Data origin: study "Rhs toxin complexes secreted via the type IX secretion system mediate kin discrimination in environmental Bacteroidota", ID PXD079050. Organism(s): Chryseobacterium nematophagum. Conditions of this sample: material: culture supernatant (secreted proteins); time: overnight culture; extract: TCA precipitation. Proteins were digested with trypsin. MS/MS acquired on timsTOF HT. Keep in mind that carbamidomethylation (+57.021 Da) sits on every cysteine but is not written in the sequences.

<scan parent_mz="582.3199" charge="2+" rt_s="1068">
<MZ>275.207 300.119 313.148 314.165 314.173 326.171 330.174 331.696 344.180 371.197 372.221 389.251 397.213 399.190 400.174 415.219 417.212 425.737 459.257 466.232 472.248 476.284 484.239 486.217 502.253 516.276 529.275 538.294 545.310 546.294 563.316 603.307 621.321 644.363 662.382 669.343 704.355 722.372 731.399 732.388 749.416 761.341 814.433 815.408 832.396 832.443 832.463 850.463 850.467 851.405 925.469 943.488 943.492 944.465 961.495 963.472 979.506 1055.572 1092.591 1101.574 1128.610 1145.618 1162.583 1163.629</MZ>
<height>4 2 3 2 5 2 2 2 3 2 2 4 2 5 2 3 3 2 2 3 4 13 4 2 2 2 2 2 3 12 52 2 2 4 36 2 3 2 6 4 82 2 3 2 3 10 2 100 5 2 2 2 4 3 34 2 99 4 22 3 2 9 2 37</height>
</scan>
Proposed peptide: ALETSVSSNKK - secure, 99%
Elemental formula: C48H86N14O19; Precursor mass error: +5.0 ppm; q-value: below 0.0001; Protein match: S-adenosylmethionine:tRNA ribosyltransferase-isomerase (queA, A0A3M7LDS9); Residues: 267-277; Taxon: Chryseobacterium nematophagum; Observed mass: 1162.625 Da
Fragment assignments: 275.207 [y2+], 389.251 [y3+], 476.284 [y4+], 563.316 [y5+], 662.382 [y6+], 331.696 [y6++], 749.416 [y7+], 850.463 [y8+], 425.737 [y8++], 979.506 [y9+], 1092.591 [y10+], 314.173 [b3+], 415.219 [b4+], 502.253 [b5+], 372.221 [y3-NH3+], 459.257 [y4-NH3+], 545.310 [y5-H2O+], 546.294 [y5-NH3+], 731.399 [y7-H2O+], 732.388 [y7-NH3+], 961.495 [y9-H2O+], 397.213 [b4-H2O+], 484.239 [b5-H2O+], 1163.629 [p+], 326.171 [int. LET-H2O], 344.180 [int. LET], 417.212 [int. SSNK]